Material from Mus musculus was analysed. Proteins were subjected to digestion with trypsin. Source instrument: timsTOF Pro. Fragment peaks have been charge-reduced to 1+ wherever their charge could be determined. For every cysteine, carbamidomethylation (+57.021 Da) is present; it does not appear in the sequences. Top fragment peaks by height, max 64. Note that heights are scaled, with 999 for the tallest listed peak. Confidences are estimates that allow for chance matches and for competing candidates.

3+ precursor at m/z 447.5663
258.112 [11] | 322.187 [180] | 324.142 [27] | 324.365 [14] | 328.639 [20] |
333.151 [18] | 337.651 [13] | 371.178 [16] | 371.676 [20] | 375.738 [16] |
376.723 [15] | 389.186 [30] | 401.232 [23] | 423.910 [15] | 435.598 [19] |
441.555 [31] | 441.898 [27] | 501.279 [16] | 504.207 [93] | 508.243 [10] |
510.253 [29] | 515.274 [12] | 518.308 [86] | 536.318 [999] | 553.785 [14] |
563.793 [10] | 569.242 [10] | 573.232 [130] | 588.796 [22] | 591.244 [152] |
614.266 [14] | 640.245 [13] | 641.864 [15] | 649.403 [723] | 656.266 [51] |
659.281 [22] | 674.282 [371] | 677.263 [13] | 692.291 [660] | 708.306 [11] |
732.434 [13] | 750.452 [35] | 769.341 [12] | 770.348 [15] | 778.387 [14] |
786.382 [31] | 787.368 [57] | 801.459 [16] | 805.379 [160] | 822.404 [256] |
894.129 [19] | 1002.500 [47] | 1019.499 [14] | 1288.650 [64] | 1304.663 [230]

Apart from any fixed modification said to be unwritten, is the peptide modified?
Yes, it is modified: hydroxyisobutyrylation on K8.

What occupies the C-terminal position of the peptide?
Arginine (R).

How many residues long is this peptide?
A total of 10 residues.

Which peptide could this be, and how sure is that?
KMEDSTLK[hydroxyisobutyryl]FR
Certainty: 0.90
Alternatives: n/a

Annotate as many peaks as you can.
y2+ +FR: 322.187
y3+ +K[hydroxyisobutyryl]: 536.318
y4+ +L: 649.403
y5+ +T: 750.452
b3+ +KME: 389.186
b4+ +D: 504.207
b5+ +S: 591.244
b6+ +T: 692.291
b7+ +L: 805.379
b8+ +K[hydroxyisobutyryl]: 1019.499
b8++: 510.253
y3-H2O+: 518.308
y5-H2O+: 732.434
b3-H2O+: 371.178
b5-H2O+: 573.232
b6-H2O+: 674.282
b7-H2O+: 787.368